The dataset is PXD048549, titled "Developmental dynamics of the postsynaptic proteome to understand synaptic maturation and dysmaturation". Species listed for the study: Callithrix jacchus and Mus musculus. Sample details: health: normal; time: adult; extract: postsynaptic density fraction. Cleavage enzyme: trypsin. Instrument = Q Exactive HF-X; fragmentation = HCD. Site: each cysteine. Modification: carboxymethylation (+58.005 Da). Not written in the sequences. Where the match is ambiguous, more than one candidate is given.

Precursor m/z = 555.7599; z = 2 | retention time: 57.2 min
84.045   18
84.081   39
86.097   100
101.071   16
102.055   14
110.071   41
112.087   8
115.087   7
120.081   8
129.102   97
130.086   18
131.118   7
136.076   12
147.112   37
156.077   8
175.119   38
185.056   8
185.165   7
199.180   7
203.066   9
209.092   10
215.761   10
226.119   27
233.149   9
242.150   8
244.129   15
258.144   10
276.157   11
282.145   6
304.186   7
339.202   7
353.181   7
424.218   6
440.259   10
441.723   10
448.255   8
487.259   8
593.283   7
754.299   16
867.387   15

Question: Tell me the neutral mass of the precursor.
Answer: 1109.505 Da, i.e. (m/z − 1.00728) × 2.

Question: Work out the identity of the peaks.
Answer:
y1 +K	147.112
y2 +E	276.157
y5 +GPY	593.283
y6 +C	754.299
y7 +L	867.387
b2 +DK	244.129
y1-H2O	129.102
y1-NH3	130.086
y2-H2O	258.144
b2-H2O	226.119
b3-H2O	339.202
immonium E-H2O	84.045
immonium K-NH3	84.081
immonium L/I	86.097
immonium E	102.055
immonium Y	136.076

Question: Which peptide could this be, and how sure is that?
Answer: DKLCGPYEK, very high, 99%

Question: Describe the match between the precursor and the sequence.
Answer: With a calculated m/z of 555.7604, the error comes to -1.0 ppm.

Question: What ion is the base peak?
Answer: m/z 86.097 is identified as immonium L/I, representing the immonium ion of leucine or isoleucine.